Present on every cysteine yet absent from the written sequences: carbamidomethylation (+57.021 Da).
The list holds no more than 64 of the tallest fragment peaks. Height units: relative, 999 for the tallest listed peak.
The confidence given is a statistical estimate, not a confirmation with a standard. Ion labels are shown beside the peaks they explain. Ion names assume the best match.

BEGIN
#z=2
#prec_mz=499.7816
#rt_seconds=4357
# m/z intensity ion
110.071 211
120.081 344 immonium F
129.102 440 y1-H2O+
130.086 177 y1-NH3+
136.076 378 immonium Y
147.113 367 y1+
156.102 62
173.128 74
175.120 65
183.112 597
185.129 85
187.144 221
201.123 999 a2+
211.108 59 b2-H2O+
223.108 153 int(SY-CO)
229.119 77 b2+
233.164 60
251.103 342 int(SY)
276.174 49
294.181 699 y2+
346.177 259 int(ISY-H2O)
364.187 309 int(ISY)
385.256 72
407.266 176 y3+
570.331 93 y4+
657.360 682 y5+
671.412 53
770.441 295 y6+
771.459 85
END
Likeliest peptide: EVISYIFK
Certainty: confident, 99%
Other possibilities: none in contention
Modified residues: none
Formula: C49H75N9O13
Calculated monoisotopic mass: 997.5484 Da
Precursor error: +0.2 ppm
Intensity explained: 78%
Cleavages seen: 6 of 7
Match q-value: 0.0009
Neutral mass: 997.549 Da
Order not shown by the fragments: E1-V2

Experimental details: Sample: Solanum lycopersicum. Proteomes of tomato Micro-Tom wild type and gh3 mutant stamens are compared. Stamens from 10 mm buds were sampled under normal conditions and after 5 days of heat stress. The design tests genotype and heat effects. Sample conditions: strain: Micro-Tom; material: stamens from 10 mm floral buds. The peptides result from digestion with trypsin. For these measurements the instrument was Q Exactive.